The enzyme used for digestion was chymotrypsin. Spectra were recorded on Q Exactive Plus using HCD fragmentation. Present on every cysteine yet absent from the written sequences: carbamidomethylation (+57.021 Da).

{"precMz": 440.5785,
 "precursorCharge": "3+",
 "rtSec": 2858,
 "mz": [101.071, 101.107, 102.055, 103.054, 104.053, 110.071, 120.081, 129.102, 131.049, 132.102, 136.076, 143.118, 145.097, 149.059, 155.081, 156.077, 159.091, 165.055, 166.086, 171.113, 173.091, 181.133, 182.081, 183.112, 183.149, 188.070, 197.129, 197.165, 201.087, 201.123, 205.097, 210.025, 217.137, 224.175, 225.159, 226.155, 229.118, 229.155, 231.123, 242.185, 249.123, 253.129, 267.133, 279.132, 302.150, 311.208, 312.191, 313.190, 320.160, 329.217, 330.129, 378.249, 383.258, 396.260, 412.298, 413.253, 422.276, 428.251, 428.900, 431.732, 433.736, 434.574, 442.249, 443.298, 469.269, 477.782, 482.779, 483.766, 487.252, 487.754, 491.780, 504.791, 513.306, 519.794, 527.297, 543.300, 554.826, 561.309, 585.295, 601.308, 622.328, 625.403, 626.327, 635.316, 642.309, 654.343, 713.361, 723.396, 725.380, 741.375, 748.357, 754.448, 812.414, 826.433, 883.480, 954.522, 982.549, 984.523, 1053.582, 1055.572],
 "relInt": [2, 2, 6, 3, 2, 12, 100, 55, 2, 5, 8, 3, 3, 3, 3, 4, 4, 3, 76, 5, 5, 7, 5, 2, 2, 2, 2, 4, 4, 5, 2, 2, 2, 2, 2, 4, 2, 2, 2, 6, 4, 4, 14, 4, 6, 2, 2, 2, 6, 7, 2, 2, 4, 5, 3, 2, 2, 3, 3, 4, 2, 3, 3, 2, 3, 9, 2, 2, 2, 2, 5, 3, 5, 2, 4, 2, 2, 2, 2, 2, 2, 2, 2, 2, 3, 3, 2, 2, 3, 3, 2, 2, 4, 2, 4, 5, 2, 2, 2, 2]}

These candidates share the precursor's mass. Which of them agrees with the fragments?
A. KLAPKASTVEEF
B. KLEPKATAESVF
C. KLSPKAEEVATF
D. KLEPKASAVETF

KLSPKAEEVATF, labeled C. How many b and y ions match? 3 for A, 3 for B, 12 for C and 7 for D.

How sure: firm, 99%
Ions assigned: 166.09 = y(1) | 267.13 = y(2) | 242.19 = b(2) | 329.22 = b(3) | 625.40 = b(6) | 754.45 = b(7) | 883.48 = b(8) | 442.25 = b(8)++ | 982.55 = b(9) | 491.78 = b(9)++ | 1053.58 = b(10) | 527.30 = b(10)++ | 249.12 = y(2)-H2O | 320.16 = y(3)-H2O | 748.36 = y(7)-H2O | 487.25 = y(9)-H2O++ | 487.75 = y(9)-NH3++ | 224.18 = b(2)-H2O | 225.16 = b(2)-NH3 | 311.21 = b(3)-H2O | 312.19 = b(3)-NH3 | 433.74 = b(8)-NH3++ | 482.78 = b(9)-H2O++ | 101.11 = a(1) | 434.57 = precursor-H2O+++ | 143.12 = int. VA-CO | 145.10 = int. AT-CO | 155.08 = int. AT-H2O | 171.11 = int. VA | 173.09 = int. AT | 183.11 = int. LS-H2O | 201.09 = int. AE | 201.12 = int. LS | 226.16 = int. PK | 229.12 = int. EV | 330.13 = int. AEE | 654.34 = int. PKAEEV | 102.06 = immonium E | 120.08 = immonium F